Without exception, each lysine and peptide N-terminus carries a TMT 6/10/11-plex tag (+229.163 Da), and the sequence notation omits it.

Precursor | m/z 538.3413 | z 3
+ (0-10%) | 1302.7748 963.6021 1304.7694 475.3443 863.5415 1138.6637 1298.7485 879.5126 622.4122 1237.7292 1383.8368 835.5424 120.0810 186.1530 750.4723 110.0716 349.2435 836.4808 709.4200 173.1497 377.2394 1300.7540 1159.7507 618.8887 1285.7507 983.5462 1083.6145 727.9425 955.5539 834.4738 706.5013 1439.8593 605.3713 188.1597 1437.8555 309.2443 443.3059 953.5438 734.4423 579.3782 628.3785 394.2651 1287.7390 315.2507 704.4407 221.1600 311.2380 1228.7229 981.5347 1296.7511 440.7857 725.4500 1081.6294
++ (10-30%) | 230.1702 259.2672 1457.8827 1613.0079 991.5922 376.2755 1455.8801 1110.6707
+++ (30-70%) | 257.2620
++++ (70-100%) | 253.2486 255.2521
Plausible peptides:
* FKEQFVK (confidence 99%)
Molecular formula: C69[13C]12H128N13[15N]3O17; Calculated mass: 1611.9957 Da; Precursor mass error: +3.9 ppm; Explained intensity: 28%; Backbone bonds with an ion: 6 of 6; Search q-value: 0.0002; Source protein: Aldehyde dehydrogenase (KIW84_052623, A0A9D5AFH7); Residues whose order the peaks leave open: none
Annotated peaks:
- 120.0810: F immonium
- 230.1702: intact tag
- 349.2435: a_1
- 376.2755: y_1
- 377.2394: b_1
- 475.3443: y_2
- 618.8887: y_6++
- 622.4122: y_3
- 706.5013: a_2
- 750.4723: y_4
- 835.5424: a_3
- 863.5415: b_3
- 879.5126: y_5
- 963.6021: a_4
- 991.5922: b_4
- 1110.6707: a_5
- 1138.6637: b_5
- 1237.7292: b_6
- 1613.0079: p

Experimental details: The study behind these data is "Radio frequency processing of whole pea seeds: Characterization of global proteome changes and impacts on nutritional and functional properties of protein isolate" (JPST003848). Organism: Lathyrus oleraceus subsp. oleraceus. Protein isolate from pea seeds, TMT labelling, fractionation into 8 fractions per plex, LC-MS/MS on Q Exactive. Recorded for this sample: material: seed protein isolate. Cleavage enzyme: trypsin. The spectra were recorded on Q Exactive.